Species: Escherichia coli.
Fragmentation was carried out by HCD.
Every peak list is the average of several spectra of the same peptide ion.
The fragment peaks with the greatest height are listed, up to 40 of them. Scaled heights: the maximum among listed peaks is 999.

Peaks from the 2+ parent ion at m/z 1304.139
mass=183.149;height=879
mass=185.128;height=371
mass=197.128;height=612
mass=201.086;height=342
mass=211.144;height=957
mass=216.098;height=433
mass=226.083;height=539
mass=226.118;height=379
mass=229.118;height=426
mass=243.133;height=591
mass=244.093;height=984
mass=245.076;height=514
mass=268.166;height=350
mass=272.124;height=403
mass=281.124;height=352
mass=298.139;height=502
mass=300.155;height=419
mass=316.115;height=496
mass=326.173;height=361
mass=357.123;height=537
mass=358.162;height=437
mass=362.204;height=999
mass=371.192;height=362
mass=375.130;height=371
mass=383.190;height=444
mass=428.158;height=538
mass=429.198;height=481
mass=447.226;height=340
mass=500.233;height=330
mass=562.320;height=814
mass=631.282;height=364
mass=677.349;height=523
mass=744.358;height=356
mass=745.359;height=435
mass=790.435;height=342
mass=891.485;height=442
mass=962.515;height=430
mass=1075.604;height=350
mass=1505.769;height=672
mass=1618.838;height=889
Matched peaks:
* 185.13 = int(LA)
* 216.10 = a2
* 226.08 = b2-H2O
* 229.12 = int(LD)
* 243.13 = int(EL)
* 244.09 = b2
* 245.08 = int(DE)
* 357.12 = b3-H2O
* 358.16 = int(DEL)
* 362.20 = y3
* 375.13 = b3
* 428.16 = b4-H2O
* 562.32 = y5
* 677.35 = y6
* 790.44 = y7
* 891.49 = y8
* 962.52 = y9
* 1075.60 = y10
* 1505.77 = y14
* 1618.84 = y15
Top candidate: ENMASDELVLTDDVLATLDSISQK - 0.90
Calculated monoisotopic mass: 2606.2633 Da
Bonds covered: 11 of 23
Order not fixed by the main ion series: E1-N2, A4-V9, T11-V14, S20-I21, S22-K24